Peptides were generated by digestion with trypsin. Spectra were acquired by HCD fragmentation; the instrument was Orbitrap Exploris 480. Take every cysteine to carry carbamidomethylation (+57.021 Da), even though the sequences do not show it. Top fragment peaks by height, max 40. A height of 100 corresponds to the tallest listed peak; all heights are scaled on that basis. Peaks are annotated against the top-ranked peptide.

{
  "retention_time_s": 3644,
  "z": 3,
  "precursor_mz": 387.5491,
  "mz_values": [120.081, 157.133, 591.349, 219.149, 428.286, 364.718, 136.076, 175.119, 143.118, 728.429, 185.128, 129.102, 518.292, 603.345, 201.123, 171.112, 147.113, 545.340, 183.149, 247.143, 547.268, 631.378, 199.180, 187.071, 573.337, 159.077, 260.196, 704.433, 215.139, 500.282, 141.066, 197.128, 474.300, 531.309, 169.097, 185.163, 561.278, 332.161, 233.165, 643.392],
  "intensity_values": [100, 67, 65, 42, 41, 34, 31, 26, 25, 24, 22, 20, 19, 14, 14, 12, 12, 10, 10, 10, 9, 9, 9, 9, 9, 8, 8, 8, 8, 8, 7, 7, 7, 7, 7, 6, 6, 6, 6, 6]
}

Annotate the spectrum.
| m/z | ion |
|---|---|
| 120.08 | immonium F |
| 219.15 | a2 |
| 364.72 | y6++ |
| 728.43 | y6 |
| 129.10 | y1-H2O |
| 518.29 | y4 |
| 147.11 | y1 |
| 247.14 | b2 |
| 631.38 | y5 |
| 500.28 | y4-H2O |

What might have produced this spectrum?
* FVADPIENKK (0.99)